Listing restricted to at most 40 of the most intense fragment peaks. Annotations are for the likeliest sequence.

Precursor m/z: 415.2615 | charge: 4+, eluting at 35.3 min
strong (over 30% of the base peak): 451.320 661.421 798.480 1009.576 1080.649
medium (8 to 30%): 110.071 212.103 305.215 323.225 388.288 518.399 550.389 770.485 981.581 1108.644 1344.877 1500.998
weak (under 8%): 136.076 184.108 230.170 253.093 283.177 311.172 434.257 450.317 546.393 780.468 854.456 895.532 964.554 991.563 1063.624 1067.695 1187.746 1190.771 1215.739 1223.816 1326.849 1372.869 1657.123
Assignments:
- 451.32: y1
- 550.39: y2
- 546.39: b2
- 661.42: b3
- 798.48: b4
- 895.53: b5
- 1009.58: b6
- 1108.64: b7
- 780.47: b4-H2O
- 991.56: b6-H2O
- 518.40: a2
- 770.49: a4
- 981.58: a6
- 1080.65: a7
- 184.11: internal PN-CO
- 212.10: internal PN
- 253.09: internal DH
- 311.17: internal PNV
- 110.07: H immonium
- 305.22: cleaved tag
Leading candidate: K(tmtpro)LDHPNVVK(tmtpro)
P(correct): 0.75
Other contenders: (tmtpro)-KLDHPNVVK(tmtpro) - 0.20
Taxon: Rattus norvegicus

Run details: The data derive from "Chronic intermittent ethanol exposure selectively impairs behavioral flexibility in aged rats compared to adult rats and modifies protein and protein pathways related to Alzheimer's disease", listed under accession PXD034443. Sample organism: Rattus norvegicus. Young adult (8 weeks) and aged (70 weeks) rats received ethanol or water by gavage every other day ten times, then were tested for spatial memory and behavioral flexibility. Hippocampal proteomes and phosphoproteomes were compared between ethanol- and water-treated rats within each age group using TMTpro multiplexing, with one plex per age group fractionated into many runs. Conditions of this sample: material: hippocampus; time: young adult (8 weeks old at start); tmt mix: ethanol gavage and water gavage rats; fraction: 4. The proteins underwent trypsin digestion. The measurements were made on Q Exactive HF.